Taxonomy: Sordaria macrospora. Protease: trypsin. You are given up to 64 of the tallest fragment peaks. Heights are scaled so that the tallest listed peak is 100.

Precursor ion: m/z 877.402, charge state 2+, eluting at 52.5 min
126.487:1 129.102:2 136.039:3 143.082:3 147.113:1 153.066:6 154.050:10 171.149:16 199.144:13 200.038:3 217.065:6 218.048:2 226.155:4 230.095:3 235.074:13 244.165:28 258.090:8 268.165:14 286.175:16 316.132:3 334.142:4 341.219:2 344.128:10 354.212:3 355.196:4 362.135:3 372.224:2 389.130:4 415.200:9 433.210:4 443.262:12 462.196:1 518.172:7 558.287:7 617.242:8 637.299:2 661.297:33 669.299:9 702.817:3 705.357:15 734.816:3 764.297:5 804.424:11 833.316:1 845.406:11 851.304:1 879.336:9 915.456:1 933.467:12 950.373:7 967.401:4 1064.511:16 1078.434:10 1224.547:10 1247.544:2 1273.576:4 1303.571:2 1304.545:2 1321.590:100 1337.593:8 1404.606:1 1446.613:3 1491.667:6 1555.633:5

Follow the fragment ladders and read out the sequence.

With m/z 877.402 and charge 2+, the precursor has a neutral mass of 1752.789 Da.

The y series goes from the C-terminus, and its starting value is water plus a proton (19.018):
y1 147.113: +128.095 = K
y2 244.165: +97.052 = P
y3 372.224: +128.059 = Q
y4 443.262: +71.038 = A
y5 558.287: +115.025 = D
y6 705.357: +147.070 = F
y7 804.424: +99.067 = V
y8 933.467: +129.043 = E
y9 1064.511: +131.044 = M
y10 1224.547: +160.036 = C(+57.02)
y11 1321.590: +97.043 = P
From the final y ion to the whole peptide (MH+): 432.21 = a gap that this step does not resolve

b ions read from the N-terminal end; the starting point is a proton (1.007):
b2 199.144: +198.137 = a mass that would fit V + V
b3 286.175: +87.031 = S
b4 433.210: +147.035 = M(+15.99)
b? 950.373: +517.163 = a gap that this step does not resolve

Combined: [gap 198.137]SM(ox)PC(cam)MEVFDAQPK. These steps give only the mass of each gap.

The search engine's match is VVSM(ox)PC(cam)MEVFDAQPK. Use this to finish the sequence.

The gap of 198.137 is VV, calculated 198.137.
Its calculated mass is 1752.789 Da, and the precursor gives 1752.789.

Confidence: 0.99
Explained peaks:
m/z 129.102: y1-H2O
m/z 147.113: y1
m/z 171.149: a2
m/z 199.144: b2
m/z 217.065: internal-SM(ox)-H2O
m/z 226.155: y2-H2O
m/z 230.095: internal-PC(cam)-CO
m/z 235.074: internal-SM(ox)
m/z 244.165: y2
m/z 258.090: internal-PC(cam)
m/z 268.165: b3-H2O
m/z 286.175: b3
m/z 316.132: internal-VSM(ox)-H2O
m/z 334.142: internal-VSM(ox)
m/z 354.212: y3-H2O
m/z 355.196: y3-NH3
m/z 372.224: y3
m/z 389.130: internal-PC(cam)M
m/z 415.200: b4-H2O
m/z 433.210: b4
m/z 443.262: y4
m/z 462.196: internal-FDAQ
m/z 518.172: internal-PC(cam)ME
m/z 558.287: y5
m/z 617.242: internal-PC(cam)MEV
m/z 661.297: y11^2
m/z 702.817: y12-CH4SO^2
m/z 705.357: y6
m/z 734.816: y12^2
m/z 804.424: y7
m/z 845.406: precursor-CH4SO^2
m/z 915.456: y8-H2O
m/z 933.467: y8
m/z 950.373: b8
m/z 1064.511: y9
m/z 1224.547: y10
m/z 1247.544: b11-CH4SO
m/z 1303.571: y11-H2O
m/z 1321.590: y11
m/z 1491.667: y13-CH4SO